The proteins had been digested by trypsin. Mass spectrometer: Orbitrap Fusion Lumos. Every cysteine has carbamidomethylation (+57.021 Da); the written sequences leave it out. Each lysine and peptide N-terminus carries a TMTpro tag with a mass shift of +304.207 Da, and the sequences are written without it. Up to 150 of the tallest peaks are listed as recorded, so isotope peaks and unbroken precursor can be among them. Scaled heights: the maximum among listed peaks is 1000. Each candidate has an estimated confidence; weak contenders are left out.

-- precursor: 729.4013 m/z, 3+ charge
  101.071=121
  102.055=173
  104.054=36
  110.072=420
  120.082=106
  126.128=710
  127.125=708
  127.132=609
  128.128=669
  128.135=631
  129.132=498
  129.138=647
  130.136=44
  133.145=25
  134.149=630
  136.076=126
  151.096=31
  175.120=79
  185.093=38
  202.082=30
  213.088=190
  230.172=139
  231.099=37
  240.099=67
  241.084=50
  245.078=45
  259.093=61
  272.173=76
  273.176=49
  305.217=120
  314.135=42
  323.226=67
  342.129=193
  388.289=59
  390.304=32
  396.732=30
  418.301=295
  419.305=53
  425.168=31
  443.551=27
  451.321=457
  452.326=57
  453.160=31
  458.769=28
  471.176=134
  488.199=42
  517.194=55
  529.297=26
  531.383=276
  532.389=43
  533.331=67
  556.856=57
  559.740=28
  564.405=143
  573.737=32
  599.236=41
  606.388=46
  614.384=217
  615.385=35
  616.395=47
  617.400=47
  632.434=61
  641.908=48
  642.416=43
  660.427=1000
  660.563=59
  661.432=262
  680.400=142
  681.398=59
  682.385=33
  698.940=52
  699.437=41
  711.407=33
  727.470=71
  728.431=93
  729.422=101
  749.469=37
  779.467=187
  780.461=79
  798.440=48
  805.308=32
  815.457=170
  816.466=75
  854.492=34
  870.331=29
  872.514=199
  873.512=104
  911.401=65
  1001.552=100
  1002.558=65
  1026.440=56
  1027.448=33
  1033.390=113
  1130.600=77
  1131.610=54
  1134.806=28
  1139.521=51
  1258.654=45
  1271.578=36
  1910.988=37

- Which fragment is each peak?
  451.321  y1 +K
614.384  y2 +Y
815.457  y4 +SN
418.301  b1 +L
531.383  b2 +L
660.427  b3 +E
872.514  b5 +PD
1001.552  b6 +E
1130.600  b7 +E
1258.654  b8 +Q
711.407  y3-NH3
798.440  y4-NH3
854.492  b5-H2O
390.304  a1
632.434  a3
185.093  int. PD-CO
202.082  int. SN
213.088  int. PD
231.099  int. EE-CO
241.084  int. EE-H2O
245.078  int. DE
259.093  int. EE
342.129  int. EPD
471.176  int. EPDE
599.236  int. PDEEQ
101.071  immonium Q
102.055  immonium E
136.076  immonium Y
305.217  intact tag
126.128  tag reporter
127.125  tag reporter
127.132  tag reporter
128.128  tag reporter
128.135  tag reporter
129.132  tag reporter
129.138  tag reporter
130.136  tag reporter
133.145  tag reporter
134.149  tag reporter
419.305  b1 M+1
452.326  y1 M+1
532.389  b2 M+1
615.385  y2 M+1
661.432  b3 M+1
816.466  y4 M+1
873.512  b5 M+1
1002.558  b6 M+1
1131.610  b7 M+1

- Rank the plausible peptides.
  LLEPDEEQLSNYK
How sure: near certain

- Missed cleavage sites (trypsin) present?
  Missed sites: 0.

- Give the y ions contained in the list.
  y1, y2 and y4.